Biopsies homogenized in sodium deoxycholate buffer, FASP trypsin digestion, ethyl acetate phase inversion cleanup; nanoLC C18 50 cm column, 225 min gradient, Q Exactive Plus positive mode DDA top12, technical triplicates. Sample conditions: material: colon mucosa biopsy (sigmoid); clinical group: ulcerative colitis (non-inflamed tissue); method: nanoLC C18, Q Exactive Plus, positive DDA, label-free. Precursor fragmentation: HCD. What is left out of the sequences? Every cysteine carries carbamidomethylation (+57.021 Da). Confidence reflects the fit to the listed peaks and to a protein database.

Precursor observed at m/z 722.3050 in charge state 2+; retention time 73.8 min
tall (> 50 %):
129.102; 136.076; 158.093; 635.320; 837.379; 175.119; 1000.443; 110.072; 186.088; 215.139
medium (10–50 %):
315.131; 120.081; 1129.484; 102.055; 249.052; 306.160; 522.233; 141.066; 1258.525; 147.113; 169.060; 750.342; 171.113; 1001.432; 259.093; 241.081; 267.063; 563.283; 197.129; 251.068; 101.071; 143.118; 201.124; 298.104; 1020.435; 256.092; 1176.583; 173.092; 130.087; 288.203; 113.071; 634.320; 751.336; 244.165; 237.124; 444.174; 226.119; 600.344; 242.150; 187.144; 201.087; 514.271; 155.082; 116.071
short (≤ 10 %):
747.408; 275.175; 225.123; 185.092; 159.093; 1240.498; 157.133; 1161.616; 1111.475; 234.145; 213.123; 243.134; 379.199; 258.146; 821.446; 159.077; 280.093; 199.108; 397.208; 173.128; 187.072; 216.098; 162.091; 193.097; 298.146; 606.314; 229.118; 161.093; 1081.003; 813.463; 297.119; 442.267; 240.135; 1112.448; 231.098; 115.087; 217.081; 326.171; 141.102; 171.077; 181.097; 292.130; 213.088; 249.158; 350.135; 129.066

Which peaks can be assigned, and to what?
175.119 = y1 | 306.160 = y2 | 522.233 = y4 | 635.320 = y5 | 750.342 = y6 | 837.379 = y7 | 1000.443 = y8 | 1129.484 = y9 | 1258.525 = y10 | 186.088 = b2 | 315.131 = b3 | 444.174 = b4 | 1111.475 = y9-H2O | 1112.448 = y9-NH3 | 169.060 = b2-NH3 | 297.119 = b3-H2O | 298.104 = b3-NH3 | 158.093 = a2 | 173.092 = internal-AE-CO | 173.128 = internal-IS-CO | 201.087 = internal-AE | 201.124 = internal-IS | 217.081 = internal-SE | 229.118 = internal-DI | 231.098 = internal-EE-CO | 241.081 = internal-EE-H2O | 259.093 = internal-EE | 102.055 = imm. E | 136.076 = imm. Y

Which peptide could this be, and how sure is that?
NAEEYSDISEMR (99%)

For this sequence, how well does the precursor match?
Computed m/z 722.3065, giving -2.0 ppm error.

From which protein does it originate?
Nck-associated protein 1 (NCKAP1, Q9Y2A7), residues 826 to 837.

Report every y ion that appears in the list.
y1, y2, y4, y5, y6, y7, y8, y9 and y10.

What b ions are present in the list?
b2, b3 and b4.